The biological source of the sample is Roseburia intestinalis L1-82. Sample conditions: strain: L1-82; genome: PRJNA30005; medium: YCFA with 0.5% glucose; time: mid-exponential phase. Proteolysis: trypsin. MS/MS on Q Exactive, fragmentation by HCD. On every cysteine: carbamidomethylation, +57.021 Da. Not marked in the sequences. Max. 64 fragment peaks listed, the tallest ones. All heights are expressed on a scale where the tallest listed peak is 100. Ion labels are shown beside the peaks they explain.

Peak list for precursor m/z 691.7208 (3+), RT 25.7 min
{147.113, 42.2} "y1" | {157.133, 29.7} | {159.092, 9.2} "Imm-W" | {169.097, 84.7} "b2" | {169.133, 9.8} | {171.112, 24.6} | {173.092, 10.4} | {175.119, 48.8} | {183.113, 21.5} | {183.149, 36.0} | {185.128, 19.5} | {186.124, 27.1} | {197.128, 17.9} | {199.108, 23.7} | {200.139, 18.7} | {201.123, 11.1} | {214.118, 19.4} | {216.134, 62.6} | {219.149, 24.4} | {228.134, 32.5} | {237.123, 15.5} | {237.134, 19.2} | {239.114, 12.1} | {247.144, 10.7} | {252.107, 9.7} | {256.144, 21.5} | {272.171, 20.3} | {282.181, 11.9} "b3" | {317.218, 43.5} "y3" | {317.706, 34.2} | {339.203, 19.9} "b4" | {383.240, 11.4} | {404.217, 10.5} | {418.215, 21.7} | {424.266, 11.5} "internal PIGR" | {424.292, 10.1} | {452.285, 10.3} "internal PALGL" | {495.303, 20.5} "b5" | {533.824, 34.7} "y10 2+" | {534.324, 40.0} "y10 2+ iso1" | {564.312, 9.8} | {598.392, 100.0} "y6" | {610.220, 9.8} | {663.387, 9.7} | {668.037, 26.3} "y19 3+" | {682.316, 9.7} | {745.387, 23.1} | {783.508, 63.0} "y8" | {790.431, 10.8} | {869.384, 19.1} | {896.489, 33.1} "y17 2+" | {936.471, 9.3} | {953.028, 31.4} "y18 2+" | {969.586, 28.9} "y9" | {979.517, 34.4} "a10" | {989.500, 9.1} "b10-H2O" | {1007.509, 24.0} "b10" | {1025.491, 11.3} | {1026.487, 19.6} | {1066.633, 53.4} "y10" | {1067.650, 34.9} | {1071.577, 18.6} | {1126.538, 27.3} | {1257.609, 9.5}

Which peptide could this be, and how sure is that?
  APIGRPGPCTPWGKPALGLK (confidence 0.99)